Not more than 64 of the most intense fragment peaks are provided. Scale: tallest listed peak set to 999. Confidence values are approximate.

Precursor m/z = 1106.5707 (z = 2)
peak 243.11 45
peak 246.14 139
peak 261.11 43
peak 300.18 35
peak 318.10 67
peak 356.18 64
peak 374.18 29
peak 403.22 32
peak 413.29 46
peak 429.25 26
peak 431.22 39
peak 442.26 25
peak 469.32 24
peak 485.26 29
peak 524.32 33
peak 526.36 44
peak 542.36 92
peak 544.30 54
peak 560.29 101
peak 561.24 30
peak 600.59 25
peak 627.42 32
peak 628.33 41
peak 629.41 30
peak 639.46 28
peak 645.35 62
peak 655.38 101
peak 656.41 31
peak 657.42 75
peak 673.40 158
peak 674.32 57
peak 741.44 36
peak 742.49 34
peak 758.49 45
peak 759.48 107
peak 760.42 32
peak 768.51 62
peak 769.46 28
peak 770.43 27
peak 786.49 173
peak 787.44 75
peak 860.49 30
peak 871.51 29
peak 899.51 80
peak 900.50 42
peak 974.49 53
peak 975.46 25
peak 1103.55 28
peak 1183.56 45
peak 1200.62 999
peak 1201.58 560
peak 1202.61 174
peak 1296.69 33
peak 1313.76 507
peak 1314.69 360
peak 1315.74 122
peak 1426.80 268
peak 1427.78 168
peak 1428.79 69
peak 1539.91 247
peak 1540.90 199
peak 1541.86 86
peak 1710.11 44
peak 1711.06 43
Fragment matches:
y11	1200.62
y11 isotope	1201.58
y12	1313.76
y12 isotope	1314.69
y13	1426.80
y14	1539.91
y14 isotope	1540.90
b7	786.49
y13 isotope	1427.78
b6	673.40
y2	246.14
y7	759.48
b6-H2O	655.38
b5	560.29
b5-H2O	542.36
b8	899.51
b7 isotope	787.44
y12++	657.42
b3-H2O	356.18
b7-H2O	768.51
b6 isotope	674.32
y9	974.49
a7	758.49
b2	243.11
y11-NH3	1183.56
y16	1710.11
y16 isotope	1711.06
b8 isotope	900.50
y7-H2O	741.44
y12-NH3	1296.69
y7 isotope	760.42
y8	860.49
b5 isotope	561.24
a8	871.51
b3	374.18
b4-H2O	485.26
y10	1103.55
y9 isotope	975.46
Interpretation: EIMEGILILPENTPLGMDAR
Match confidence: 99%
Close rivals: n/a
Elemental formula: C96H162N24O31S2 | Calculated monoisotopic mass: 2211.1279 Da | Error: -0.5 ppm | Bonds covered: 13 of 19 | Order not fixed by the main ion series: E1-I2, P14-D18, A19-R20

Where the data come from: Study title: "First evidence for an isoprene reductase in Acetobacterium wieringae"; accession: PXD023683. Experimental condition: organism: enrichment culture (Acetobacterium wieringae and Comamonas sp.); material: cells; medium: H2/bicarbonate minimal medium; treatment: no isoprene; time: 10 days. Protein cleavage by trypsin. The instrument in this experiment was Orbitrap Fusion Lumos; ions were fragmented by HCD. Expect fragment mass errors of up to 0.5 m/z.